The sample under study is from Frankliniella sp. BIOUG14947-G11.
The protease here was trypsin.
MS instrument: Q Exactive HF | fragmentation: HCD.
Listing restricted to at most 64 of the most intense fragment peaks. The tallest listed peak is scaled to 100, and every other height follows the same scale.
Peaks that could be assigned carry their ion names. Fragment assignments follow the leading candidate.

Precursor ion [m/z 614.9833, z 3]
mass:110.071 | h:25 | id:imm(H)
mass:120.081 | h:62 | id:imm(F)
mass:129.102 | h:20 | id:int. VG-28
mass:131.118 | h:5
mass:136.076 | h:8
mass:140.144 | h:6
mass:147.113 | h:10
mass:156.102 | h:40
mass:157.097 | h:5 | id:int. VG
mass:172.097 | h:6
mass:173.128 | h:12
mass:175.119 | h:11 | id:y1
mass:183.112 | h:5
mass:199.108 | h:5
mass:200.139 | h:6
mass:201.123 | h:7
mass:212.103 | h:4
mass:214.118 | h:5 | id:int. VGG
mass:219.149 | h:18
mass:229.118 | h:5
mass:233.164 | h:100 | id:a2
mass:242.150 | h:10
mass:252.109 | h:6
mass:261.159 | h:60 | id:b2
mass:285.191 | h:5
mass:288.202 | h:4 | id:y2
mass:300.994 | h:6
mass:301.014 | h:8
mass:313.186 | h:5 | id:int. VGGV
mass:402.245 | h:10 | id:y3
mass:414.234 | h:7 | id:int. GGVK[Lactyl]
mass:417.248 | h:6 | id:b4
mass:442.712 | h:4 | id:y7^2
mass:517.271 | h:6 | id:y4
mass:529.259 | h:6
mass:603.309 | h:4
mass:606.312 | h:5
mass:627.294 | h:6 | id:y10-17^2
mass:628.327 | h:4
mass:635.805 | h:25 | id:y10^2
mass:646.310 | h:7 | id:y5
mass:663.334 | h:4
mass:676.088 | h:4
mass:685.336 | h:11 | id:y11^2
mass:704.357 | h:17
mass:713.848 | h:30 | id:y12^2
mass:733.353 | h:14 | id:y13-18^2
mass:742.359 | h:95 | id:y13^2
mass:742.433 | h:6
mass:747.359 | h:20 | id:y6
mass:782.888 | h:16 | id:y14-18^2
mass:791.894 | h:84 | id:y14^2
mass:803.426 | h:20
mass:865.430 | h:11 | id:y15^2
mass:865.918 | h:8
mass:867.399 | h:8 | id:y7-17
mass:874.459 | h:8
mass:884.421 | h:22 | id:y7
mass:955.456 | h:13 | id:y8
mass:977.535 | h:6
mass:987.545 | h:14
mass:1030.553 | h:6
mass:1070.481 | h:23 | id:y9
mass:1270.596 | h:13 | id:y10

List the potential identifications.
{"LFVGGVK[Lactyl]DAHTEDNLR": "90%"}